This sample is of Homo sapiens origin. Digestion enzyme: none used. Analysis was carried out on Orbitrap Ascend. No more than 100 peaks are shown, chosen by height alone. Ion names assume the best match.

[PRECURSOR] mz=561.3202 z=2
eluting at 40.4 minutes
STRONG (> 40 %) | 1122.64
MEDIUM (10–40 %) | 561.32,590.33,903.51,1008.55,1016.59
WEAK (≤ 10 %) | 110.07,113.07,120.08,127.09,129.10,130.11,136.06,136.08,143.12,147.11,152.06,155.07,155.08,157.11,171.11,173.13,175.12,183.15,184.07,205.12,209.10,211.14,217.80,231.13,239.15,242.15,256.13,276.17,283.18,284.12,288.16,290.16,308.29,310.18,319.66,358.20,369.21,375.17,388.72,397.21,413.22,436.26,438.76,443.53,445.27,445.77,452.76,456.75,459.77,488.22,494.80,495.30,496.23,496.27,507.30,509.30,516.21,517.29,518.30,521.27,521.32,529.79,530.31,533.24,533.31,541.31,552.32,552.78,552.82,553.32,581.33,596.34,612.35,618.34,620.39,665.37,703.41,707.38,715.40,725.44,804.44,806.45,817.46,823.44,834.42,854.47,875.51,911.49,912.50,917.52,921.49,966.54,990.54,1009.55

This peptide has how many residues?
11 residues long.

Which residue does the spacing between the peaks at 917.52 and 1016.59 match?
The peaks are 99.07 apart, matching valine (V) with residue mass 99.07.

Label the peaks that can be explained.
[(205.12, "y2"), (413.22, "y4"), (541.31, "y5"), (612.35, "y6"), (725.44, "y7"), (854.47, "y8"), (911.49, "y9"), (1008.55, "y10"), (211.14, "b2"), (397.21, "b4"), (581.33, "b6"), (917.52, "b9"), (1016.59, "b10"), (990.54, "y10-H2O"), (183.15, "a2"), (369.21, "a4"), (552.32, "p-H2O++"), (561.32, "p++"), (284.12, "int. PGE"), (436.26, "int. KHAV"), (596.34, "int. PGELAK"), (110.07, "imm(H)"), (912.50, "y9 M+1"), (1009.55, "y10 M+1")]

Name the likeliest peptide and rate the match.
{"LPGELAKHAVS": "99%"}
Probable co-eluting peptide: GTM(ox)NLGGSLTR (2+), giving y1 175.12, y2 276.17, b5 533.24, y5 533.31, y6 590.33, y7 703.41, y8 817.46